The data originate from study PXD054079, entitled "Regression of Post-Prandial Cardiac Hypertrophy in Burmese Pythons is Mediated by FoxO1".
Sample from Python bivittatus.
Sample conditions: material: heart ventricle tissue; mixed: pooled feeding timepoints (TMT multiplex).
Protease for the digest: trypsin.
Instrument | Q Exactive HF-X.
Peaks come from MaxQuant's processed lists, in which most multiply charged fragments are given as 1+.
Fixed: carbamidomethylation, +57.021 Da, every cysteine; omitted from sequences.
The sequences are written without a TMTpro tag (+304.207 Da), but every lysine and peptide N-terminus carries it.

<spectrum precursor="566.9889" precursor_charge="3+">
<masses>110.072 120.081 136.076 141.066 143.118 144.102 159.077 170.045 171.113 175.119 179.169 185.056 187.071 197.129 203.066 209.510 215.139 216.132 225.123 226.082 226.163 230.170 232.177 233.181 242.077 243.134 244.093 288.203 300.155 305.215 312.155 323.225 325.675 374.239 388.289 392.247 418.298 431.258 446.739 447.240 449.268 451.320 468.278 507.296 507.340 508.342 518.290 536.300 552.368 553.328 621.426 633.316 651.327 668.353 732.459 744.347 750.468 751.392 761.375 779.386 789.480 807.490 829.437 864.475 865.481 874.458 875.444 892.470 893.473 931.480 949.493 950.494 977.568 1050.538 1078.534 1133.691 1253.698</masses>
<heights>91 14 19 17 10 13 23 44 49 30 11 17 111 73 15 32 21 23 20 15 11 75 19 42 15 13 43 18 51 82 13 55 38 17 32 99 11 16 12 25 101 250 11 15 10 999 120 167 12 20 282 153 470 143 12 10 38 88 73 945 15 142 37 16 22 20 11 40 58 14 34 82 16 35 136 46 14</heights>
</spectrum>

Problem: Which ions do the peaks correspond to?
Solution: 451.320 (y1), 226.163 (y1++), 508.342 (y2), 621.426 (y3), 750.468 (y4), 807.490 (y5), 392.247 (b1), 449.268 (b2), 536.300 (b3), 651.327 (b4), 779.386 (b5), 892.470 (b6), 949.493 (b7), 1078.534 (b8), 732.459 (y4-H2O), 789.480 (y5-H2O), 431.258 (b2-H2O), 518.290 (b3-H2O), 633.316 (b4-H2O), 761.375 (b5-H2O), 874.458 (b6-H2O), 875.444 (b6-NH3), 931.480 (b7-H2O), 751.392 (a5), 864.475 (a6), 1050.538 (a8), 143.118 (LG-CO internal), 159.077 (GE-CO internal), 171.113 (LG internal), 185.056 (SD-H2O internal), 187.071 (GE internal), 203.066 (SD internal), 215.139 (EL-CO internal), 225.123 (EL-H2O internal), 243.134 (EL internal), 244.093 (DQ internal), 300.155 (LGE internal), 305.215 (intact tag)

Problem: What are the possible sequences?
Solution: SGSDQLGELGK
How sure: near certain

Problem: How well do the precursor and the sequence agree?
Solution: By calculation the m/z is 566.9888, which means an error of +0.2 ppm.

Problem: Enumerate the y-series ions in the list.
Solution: y1, y2, y3, y4 and y5.